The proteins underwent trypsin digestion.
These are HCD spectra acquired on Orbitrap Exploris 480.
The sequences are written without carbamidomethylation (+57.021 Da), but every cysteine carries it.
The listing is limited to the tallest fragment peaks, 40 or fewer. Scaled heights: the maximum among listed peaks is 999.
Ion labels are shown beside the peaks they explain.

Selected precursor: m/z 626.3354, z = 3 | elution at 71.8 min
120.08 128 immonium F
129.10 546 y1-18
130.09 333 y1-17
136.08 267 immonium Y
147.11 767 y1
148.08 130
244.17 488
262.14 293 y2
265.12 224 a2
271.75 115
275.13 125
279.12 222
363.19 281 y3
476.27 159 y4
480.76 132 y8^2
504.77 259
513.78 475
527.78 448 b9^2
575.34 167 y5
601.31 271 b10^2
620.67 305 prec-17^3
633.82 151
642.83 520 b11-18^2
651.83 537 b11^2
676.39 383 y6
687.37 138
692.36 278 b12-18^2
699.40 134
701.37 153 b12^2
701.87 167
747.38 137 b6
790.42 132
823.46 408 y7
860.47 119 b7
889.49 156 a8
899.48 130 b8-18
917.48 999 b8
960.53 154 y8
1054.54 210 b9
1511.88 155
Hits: {"EYIRANLGHFTVITDK": "99%"}
PTMs: none
Elemental formula: C85H133N23O25
Monoisotopic mass: 1875.9843 Da
Mass error: +0.0 ppm
Share of listed intensity explained: 76%
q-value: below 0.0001
Measured neutral mass: 1875.984 Da
Residues the ladder does not order: E1-N6